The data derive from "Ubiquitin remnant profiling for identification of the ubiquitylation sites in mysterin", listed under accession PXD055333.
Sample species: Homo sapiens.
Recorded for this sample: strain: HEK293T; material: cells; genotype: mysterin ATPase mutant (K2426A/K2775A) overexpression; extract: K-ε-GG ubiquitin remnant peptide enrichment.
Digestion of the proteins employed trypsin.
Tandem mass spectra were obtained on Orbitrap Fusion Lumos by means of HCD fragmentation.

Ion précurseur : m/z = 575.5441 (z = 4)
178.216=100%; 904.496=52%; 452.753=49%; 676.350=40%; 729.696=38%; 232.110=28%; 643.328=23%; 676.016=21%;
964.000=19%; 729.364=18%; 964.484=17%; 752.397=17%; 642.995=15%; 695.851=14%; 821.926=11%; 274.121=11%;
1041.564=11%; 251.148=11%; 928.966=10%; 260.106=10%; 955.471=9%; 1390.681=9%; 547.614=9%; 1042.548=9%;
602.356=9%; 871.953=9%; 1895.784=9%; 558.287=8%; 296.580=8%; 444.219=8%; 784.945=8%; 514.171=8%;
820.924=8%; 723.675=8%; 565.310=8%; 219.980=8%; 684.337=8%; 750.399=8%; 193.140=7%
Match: IC(+57.02)VANTHLYWHPK(+114.04)GGYIR
Estimated probability: 99%
Modifications: carbamidomethylation on C2 and a diglycine remnant of ubiquitin on K13 | Monoisotopic mass: 2298.1480 Da | Error: -0.3 ppm | Bond coverage: 10 of 17 | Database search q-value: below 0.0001 | Protein: 2',5'-phosphodiesterase 12 (PDE12, Q6L8Q7) | Residues: 450-467 | Species: Homo sapiens | Precursor neutral mass: 2298.147 Da | Order not fixed by the main ion series: N5-T6, Y9-W10, P12-K13, G14-R18
Ions assigned:
C(+57.02)V-CO internal 232.11
HL internal 251.15
C(+57.02)V internal 260.11
b2 274.12
b4 444.22
y7++ 452.75
y12+++ 547.61
y5 565.31
y15+++ 643.00
y15+++ isotope 643.33
y16+++ 676.02
y16+++ isotope 676.35
y10++ 695.85
y17+++ 729.36
y17+++ isotope 729.70
y11++ 752.40
y12++ 820.92
y7 904.50
y15-NH3++ 955.47
y15++ 964.00
y8 1041.56
y10 1390.68